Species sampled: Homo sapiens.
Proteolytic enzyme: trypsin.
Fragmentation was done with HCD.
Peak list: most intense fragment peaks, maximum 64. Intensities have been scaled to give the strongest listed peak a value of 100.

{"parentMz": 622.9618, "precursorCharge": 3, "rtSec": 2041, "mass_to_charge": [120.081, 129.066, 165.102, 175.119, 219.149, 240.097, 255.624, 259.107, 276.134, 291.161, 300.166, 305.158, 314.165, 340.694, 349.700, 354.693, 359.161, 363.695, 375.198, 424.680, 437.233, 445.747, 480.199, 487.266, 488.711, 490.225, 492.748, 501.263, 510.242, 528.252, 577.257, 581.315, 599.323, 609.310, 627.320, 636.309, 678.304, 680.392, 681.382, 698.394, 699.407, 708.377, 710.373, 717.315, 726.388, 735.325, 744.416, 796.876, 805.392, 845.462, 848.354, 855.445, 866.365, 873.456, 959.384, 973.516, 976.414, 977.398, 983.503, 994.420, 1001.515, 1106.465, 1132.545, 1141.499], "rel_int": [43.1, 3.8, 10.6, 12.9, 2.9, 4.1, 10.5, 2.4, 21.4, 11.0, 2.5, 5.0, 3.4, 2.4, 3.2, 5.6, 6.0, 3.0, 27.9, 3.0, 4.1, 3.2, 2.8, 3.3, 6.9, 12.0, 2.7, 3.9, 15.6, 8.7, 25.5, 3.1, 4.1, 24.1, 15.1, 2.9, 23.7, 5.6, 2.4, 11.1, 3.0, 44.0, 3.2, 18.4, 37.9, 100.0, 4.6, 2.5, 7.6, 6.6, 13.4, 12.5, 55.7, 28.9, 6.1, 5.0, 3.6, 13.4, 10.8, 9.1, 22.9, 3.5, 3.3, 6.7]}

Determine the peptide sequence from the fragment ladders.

Precursor at m/z 622.9618 and 3+, hence neutral mass 1865.864 Da.

For the y series, read from the C-terminus and start from water plus a proton (19.018):
y1 175.119: +156.101 = R
y3 375.198: +200.079 = a gap that may be A + E (this step gives no order)
y4 490.225: +115.027 = D
y5 577.257: +87.032 = S
y6 678.304: +101.047 = T
y7 735.325: +57.021 = G
y8 866.365: +131.040 = M
y9 994.420: +128.055 = Q
y10 1141.499: +147.079 = F
Going from the last y ion to the whole peptide (MH+): 725.37 = a gap of unknown composition

The b series is read from the N-terminus and starts from a proton (1.007):
b ion 528.252: +527.245 = a gap of unknown composition
b ion 627.320: +99.068 = V
b ion 726.388: +99.068 = V
b ion 873.456: +147.068 = F
b ion 1001.515: +128.059 = Q
b ion 1132.545: +131.030 = M

These steps get as far as (527.245 Da)VVFQMGTSD(200.079 Da)R, leaving the gaps open.

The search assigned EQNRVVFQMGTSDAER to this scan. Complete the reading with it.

- EQNR: calculated 527.245, observed 527.245
- AE: calculated 200.080, observed 200.079
Whole peptide: calculated 1865.869 Da, measured 1865.864.

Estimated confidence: secure, 99%
Peak labels: 175.119 (y1), 375.198 (y3), 490.225 (y4), 577.257 (y5), 678.304 (y6), 735.325 (y7), 866.365 (y8), 994.420 (y9), 1141.499 (y10), 805.392 (y14++), 528.252 (b4), 627.320 (b5), 314.165 (b5++), 726.388 (b6), 363.695 (b6++), 873.456 (b7), 437.233 (b7++), 1001.515 (b8), 501.263 (b8++), 1132.545 (b9), 717.315 (y7-H2O), 359.161 (y7-H2O++), 848.354 (y8-H2O), 424.680 (y8-H2O++), 976.414 (y9-H2O), 977.398 (y9-NH3), 488.711 (y9-H2O++), 796.876 (y14-NH3++), 240.097 (b2-H2O), 510.242 (b4-H2O), 255.624 (b4-H2O++), 609.310 (b5-H2O), 305.158 (b5-H2O++), 708.377 (b6-H2O), 354.693 (b6-H2O++), 855.445 (b7-H2O), 983.503 (b8-H2O), 492.748 (b8-NH3++), 599.323 (a5), 698.394 (a6), 845.462 (a7), 973.516 (a8), 276.134 (FQ internal), 120.081 (Imm-F)